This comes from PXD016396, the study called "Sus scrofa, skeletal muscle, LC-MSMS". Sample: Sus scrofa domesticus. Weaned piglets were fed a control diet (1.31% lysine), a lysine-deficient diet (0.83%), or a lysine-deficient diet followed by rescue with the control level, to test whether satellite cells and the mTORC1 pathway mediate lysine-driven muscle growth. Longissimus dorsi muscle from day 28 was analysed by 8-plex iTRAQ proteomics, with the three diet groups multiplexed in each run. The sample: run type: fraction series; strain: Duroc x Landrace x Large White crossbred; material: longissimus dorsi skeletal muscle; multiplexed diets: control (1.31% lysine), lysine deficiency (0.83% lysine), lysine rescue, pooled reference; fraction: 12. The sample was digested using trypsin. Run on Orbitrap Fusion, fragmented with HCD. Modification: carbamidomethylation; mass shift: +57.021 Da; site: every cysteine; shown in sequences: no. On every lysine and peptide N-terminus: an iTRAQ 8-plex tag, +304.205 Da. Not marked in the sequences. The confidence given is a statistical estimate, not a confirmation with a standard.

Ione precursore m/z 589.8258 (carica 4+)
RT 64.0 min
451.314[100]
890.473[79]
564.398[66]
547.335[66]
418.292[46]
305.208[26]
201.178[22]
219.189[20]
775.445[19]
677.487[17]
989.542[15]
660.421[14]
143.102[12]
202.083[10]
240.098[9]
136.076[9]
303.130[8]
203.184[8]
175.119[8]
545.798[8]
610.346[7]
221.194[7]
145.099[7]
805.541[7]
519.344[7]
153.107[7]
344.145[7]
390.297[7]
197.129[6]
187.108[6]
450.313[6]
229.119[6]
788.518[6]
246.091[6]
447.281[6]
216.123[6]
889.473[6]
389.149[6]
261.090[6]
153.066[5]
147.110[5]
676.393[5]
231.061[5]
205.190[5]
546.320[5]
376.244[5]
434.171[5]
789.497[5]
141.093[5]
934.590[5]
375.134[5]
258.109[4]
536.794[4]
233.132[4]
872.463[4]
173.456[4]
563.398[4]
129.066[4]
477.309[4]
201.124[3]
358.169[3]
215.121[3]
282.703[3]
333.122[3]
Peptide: LELDDVTSNMEQIIK
Confidence in the match: 99%
Molecular formula: C88[13C]14H174N24[15N]2O34S | Theoretical neutral mass: 2355.2817 Da | Cleavages seen: 11 of 14 | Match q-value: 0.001 | Observed mass: 2355.274 Da
Fragment assignments: 201.124: int(VT); 202.083: int(SN); 229.119: int(LD); 231.061: int(DD); 240.098: int(EQ-H2O); 246.091: int(NM); 258.109: int(EQ); 261.090: int(ME); 282.703: y2^2; 303.130: int(TSN); 333.122: int(SNM); 344.145: int(LDD); 375.134: int(NME); 389.149: int(MEQ); 390.297: a1; 418.292: b1; 434.171: int(TSNM); 451.314: y1; 519.344: a2; 547.335: b2; 564.398: y2; 660.421: b3; 677.487: y3; 775.445: b4; 788.518: y4-NH3; 805.541: y4; 872.463: b5-H2O; 890.473: b5; 934.590: y5; 989.542: b6